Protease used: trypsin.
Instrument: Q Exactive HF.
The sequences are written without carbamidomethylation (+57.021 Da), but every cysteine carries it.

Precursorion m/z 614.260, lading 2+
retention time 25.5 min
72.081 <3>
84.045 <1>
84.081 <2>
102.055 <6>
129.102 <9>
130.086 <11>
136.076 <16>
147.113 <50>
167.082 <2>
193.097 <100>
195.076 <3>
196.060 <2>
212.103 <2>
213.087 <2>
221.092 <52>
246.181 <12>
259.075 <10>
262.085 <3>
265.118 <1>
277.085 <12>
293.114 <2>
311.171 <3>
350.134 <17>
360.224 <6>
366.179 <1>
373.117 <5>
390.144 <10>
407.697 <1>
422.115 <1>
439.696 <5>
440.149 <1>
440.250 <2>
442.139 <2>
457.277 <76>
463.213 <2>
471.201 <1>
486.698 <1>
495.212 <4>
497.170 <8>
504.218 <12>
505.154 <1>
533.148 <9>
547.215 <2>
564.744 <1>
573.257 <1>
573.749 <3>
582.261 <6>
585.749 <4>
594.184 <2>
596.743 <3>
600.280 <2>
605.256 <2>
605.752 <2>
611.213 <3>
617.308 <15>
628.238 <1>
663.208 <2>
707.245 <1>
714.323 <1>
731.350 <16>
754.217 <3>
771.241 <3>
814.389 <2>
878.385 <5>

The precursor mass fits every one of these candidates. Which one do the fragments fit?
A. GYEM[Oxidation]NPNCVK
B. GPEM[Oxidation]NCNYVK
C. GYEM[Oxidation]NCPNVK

C fits best.

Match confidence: high, 99%
Annotated peaks:
mz,ion
193.097,a2
457.277,y4
221.092,b2
147.113,y1
350.134,b3
731.350,y6
136.076,imm. Y
617.308,y5
246.181,y2
504.218,y8^2
277.085,internal-EM[Oxidation]
130.086,y1-17
259.075,internal-EM[Oxidation]-18
129.102,y1-18
497.170,b4
102.055,imm. E
360.224,y3
582.261,precursor-64^2
439.696,y7^2
878.385,y7
585.749,y9^2
495.212,y8-18^2
611.213,b5
72.081,imm. V
311.171,internal-PNV
262.085,internal-M[Oxidation]N
771.241,b6
754.217,b6-17
212.103,internal-PN
84.081,imm. K-17
440.250,y4-17
605.752,precursor-17^2
605.256,precursor-18^2
594.184,b5-17
293.114,internal-YE
600.280,y5-17
547.215,b5-64
814.389,y7-64
422.115,internal-M[Oxidation]NC
714.323,y6-17
707.245,b6-64
366.179,y6^2
84.045,imm. E-18
407.697,y7-64^2
265.118,internal-YE-28
440.149,internal-YEM[Oxidation]
471.201,internal-CPNV